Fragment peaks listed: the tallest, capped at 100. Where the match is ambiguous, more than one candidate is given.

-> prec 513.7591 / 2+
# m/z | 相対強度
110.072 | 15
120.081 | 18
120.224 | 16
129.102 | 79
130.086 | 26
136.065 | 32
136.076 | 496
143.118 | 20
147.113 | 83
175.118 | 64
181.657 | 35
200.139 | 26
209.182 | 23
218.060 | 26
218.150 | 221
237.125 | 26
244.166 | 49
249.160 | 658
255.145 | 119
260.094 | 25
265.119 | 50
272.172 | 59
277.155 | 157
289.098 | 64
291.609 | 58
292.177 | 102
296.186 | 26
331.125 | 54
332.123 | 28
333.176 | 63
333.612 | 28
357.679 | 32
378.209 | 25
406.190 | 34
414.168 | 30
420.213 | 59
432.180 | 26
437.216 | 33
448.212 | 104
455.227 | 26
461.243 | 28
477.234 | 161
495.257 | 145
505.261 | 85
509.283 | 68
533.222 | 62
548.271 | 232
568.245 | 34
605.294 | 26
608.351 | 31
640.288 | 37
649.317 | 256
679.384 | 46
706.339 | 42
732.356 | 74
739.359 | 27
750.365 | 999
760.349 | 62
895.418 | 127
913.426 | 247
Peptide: IYTTAGSDAK, near certain
Molecular formula: C44H71N11O17 | Bond coverage: 9 of 9 | Taxon: Mycobacterium tuberculosis | Order not fixed by the main ion series: none
Ion assignments:
y8 750.365
a2 249.160
imm. Y 136.076
y7 649.317
y9 913.426
y6 548.271
y2 218.150
y5 477.234
b2 277.155
y9-H2O 895.418
y9-H2O^2 448.212
y1 147.113
y1-H2O 129.102
y8-H2O 732.356
y3 333.176
y4 420.213
internal-AGSD 331.125
internal-YT 265.119
b4-H2O 461.243
y1-NH3 130.086
internal-YT-CO 237.125
y2-H2O 200.139
b3 378.209

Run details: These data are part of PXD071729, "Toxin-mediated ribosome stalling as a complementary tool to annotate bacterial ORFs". Sample: Mycobacterium tuberculosis H37Rv. The sample was digested using trypsin. Recorded on Orbitrap Eclipse.